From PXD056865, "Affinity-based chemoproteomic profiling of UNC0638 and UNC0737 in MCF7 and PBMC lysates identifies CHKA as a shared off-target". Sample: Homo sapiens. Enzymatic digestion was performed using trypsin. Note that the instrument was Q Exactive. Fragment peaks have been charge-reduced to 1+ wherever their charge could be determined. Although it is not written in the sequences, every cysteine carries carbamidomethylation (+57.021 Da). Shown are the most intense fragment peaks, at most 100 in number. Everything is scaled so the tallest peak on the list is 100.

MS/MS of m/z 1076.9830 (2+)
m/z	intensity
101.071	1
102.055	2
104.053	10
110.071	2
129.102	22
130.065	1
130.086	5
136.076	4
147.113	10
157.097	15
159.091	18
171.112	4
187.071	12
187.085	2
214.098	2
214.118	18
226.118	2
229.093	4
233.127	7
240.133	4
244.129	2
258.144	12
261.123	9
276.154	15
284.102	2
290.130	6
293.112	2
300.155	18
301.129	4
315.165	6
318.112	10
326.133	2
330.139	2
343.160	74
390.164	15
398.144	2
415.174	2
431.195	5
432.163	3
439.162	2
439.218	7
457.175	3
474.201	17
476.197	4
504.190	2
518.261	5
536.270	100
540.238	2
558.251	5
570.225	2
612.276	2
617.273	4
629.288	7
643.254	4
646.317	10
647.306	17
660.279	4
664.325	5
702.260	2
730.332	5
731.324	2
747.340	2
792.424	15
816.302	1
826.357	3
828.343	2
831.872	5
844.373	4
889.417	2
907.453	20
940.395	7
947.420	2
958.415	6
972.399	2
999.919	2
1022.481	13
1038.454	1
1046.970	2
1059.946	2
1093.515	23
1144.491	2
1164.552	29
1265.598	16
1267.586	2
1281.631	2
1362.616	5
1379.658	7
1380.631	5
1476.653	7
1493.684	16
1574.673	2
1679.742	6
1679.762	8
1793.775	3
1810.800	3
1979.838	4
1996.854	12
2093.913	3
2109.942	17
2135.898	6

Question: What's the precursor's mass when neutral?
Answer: Using (m/z − 1.00728) × 2, the mass is 2151.951 Da.

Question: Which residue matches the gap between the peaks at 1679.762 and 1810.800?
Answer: For a gap of 131.038, the match is methionine (M), with residue mass 131.040.

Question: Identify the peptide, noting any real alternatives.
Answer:
1. (+43.01)-LGEMWNNTAADDKQPYEK [85%]

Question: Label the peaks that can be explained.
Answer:
ion	m/z
Imm-Q	101.07
Imm-E	102.06
Imm-M	104.05
a1+	129.10
y1-NH3+	130.09
Imm-Y	136.08
y1+	147.11
b1+	157.10
Imm-W	159.09
int(GE)	187.07
b2+	214.12
int(QP)	226.12
int(NN)	229.09
int(PY-CO)	233.13
int(DK)	244.13
y2-H2O+	258.14
int(PY)	261.12
y2+	276.15
int(YE)	293.11
int(WN)	301.13
a3+	315.17
int(GEM)	318.11
int(NNT)	330.14
b3+	343.16
int(PYE)	390.16
int(WNN)	415.17
y3+	439.22
b4+	474.20
int(GEMW)	504.19
y4-H2O+	518.26
y4+	536.27
y5-H2O+	646.32
y5-NH3+	647.31
b5+	660.28
y5+	664.33
y13++	747.34
y6+	792.42
y14-NH3++	831.87
y7+	907.45
y8+	1022.48
y9+	1093.52
y10+	1164.55
y11+	1265.60
y12-NH3+	1362.62
y13-NH3+	1476.65
y13+	1493.68
y14+	1679.76
y15-NH3+	1793.78
y15+	1810.80
y17-NH3+	1979.84
y17+	1996.85

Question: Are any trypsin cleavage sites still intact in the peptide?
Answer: n = 1; after K13.

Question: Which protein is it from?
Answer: High mobility group protein B1 (HMGB1, P09429), residues 129 to 146.

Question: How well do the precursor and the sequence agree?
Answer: m/z (calc) = 1076.9838; error = -0.8 ppm.